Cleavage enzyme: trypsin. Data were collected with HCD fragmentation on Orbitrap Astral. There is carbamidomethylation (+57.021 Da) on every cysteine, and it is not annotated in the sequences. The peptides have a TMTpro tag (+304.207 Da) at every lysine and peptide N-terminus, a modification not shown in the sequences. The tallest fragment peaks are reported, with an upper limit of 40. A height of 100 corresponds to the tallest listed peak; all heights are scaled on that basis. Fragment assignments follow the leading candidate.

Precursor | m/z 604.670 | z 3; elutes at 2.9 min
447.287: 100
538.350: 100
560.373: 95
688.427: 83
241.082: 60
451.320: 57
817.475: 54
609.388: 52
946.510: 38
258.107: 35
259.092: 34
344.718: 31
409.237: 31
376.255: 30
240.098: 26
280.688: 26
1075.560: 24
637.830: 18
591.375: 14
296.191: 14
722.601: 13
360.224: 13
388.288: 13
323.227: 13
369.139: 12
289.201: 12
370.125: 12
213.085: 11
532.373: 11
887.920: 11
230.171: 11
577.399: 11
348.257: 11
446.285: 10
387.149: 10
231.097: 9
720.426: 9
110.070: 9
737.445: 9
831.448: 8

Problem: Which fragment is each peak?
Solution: 451.320 y(1)+ +K | 538.350 y(2)+ +S | 609.388 y(3)+ +A | 737.445 y(4)+ +Q | 376.255 b(1)+ +A | 447.287 b(2)+ +A | 560.373 b(3)+ +L | 688.427 b(4)+ +Q | 817.475 b(5)+ +E | 946.510 b(6)+ +E | 1075.560 b(7)+ +E | 591.375 y(3)-H2O+ | 296.191 y(3)-H2O++ | 720.426 y(4)-NH3+ | 360.224 y(4)-H2O++ | 348.257 a(1)+ | 532.373 a(3)+ | 231.097 internal-EE-CO | 240.098 internal-QE-H2O | 241.082 internal-EE-H2O | 258.107 internal-QE | 259.092 internal-EE | 369.139 internal-QEE-H2O | 387.149 internal-QEE

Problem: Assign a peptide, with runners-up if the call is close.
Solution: AALQEEEQASK
Probability correct: 99%
Runners-up: none close

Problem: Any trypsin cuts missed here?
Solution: None present.

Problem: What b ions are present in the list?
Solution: b1, b2, b3, b4, b5, b6 and b7.

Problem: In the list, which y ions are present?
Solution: y1, y2, y3 and y4.

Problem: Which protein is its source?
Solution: Kinesin-like protein KIF2A (KIF2A, O00139), residues 686 to 696.